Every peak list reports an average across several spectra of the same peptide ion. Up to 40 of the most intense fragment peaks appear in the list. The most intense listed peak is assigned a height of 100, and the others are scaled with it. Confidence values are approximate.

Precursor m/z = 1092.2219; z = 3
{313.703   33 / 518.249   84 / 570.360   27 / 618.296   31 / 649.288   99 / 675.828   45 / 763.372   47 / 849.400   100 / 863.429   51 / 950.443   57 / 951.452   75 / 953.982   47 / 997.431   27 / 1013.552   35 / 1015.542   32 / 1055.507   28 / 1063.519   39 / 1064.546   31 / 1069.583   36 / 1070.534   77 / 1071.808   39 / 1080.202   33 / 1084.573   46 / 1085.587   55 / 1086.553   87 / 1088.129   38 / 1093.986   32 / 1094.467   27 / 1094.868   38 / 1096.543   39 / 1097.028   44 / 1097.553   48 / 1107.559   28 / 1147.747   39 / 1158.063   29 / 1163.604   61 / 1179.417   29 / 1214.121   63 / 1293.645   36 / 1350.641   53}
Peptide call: TGLISSVGN(deam)LAAPVEEWTVGGTALTSLMDVER
Reliability: weak, 60%
Competing matches: another sequence or form - weak, 40%
Identified fragments: 518.249 y4, 618.296 y11++, 649.288 y5, 849.400 y7, 950.443 y8, 1063.519 y9, 1085.587 b12, 1086.553 precursor-NH3+++, 1158.063 y22-NH3++, 1214.121 y23-H2O++

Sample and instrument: The origin of the sample is Zea mays. Dissociation method: CID.